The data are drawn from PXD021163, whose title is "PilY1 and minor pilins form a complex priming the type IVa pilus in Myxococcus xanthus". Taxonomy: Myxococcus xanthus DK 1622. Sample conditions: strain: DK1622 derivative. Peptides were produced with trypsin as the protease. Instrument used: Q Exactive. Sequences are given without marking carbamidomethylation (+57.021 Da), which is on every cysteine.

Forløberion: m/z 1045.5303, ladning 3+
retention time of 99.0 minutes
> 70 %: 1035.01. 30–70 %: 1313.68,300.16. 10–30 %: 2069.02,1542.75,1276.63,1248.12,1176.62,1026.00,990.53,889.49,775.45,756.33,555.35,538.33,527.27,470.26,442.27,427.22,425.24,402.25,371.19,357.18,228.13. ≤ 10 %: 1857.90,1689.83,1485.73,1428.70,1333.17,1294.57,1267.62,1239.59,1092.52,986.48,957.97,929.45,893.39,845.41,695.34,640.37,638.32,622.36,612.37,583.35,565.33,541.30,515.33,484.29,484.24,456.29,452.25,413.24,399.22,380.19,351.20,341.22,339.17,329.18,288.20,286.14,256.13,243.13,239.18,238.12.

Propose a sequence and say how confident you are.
{"AVGELLGPTLDPGGPAFGGN(deam)HWTNPYLNIR": "99%"}

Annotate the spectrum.
y2 288.20
y3 402.25
y4 515.33
y6 775.45
y7 889.49
y8 990.53
y9 1176.62
y10 1313.68
y11 1428.70
y12 1485.73
y13 1542.75
y14 1689.83
y14(2+) 845.41
y16 1857.90
y16(2+) 929.45
y17(2+) 957.97
y18(2+) 986.48
y19 2069.02
y19(2+) 1035.01
y20(2+) 1092.52
y23(2+) 1248.12
y24(2+) 1276.63
y25(2+) 1333.17
b3 228.13
b4 357.18
b5 470.26
b6 583.35
b7 640.37
y19-H2O(2+) 1026.00
y23-NH3(2+) 1239.59
y24-H2O(2+) 1267.62
b4-H2O 339.17
b5-H2O 452.25
b6-H2O 565.33
b7-H2O 622.36
a4 329.18
a5 442.27
a6 555.35
a7 612.37
internal-GPT-H2O 238.12
internal-EL 243.13
internal-GPT 256.13
internal-VGE 286.14
internal-GEL 300.16
internal-LNI 341.22
internal-PGGPA 380.19
internal-VGEL 399.22
internal-GELL 413.24
internal-PTLD 427.22

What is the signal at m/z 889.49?
mz=889.49; ion=y7; description=the last 7 residues (NPYLNIR), charge 1+

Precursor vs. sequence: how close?
The calculated m/z comes out at 1045.5280, for an error of +2.2 ppm.